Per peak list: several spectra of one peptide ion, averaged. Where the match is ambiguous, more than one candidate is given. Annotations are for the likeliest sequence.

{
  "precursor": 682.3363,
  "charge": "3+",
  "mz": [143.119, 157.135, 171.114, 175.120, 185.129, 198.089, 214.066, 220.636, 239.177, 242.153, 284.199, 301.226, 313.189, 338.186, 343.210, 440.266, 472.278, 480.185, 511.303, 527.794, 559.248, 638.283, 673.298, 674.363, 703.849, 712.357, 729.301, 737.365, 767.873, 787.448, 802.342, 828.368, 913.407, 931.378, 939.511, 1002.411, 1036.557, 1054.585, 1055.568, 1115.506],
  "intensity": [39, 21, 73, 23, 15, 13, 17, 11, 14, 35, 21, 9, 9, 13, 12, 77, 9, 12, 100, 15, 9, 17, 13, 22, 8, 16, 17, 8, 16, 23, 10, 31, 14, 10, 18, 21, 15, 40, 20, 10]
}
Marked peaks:
175.12  y1
343.21  y3
440.27  y4
220.64  y4^2
511.30  y5
674.36  y6
787.45  y7
171.11  b2
284.20  b3
143.12  a2
157.14  int(AL-CO)
185.13  int(AL)
242.15  int(LQ)
313.19  int(ALQ)
Peptide: VALQGNMDPS[GG]MLYAPPAR
Certainty: very likely, 90%
Modified residues: a diglycine remnant of ubiquitin on S10; Molecular formula: C88H141N25O27S2; Calculated monoisotopic mass: 2043.9870 Da; Intensity explained: 55%; Bond coverage: 8 of 17; Protein match: Uroporphyrinogen decarboxylase (hemE, P29680); Residues: 286-303; Species: Escherichia coli; Order taken from the database: V1-A2, Q4-M11, P16-A17

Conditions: Sample origin: Escherichia coli. Fragmentation by HCD.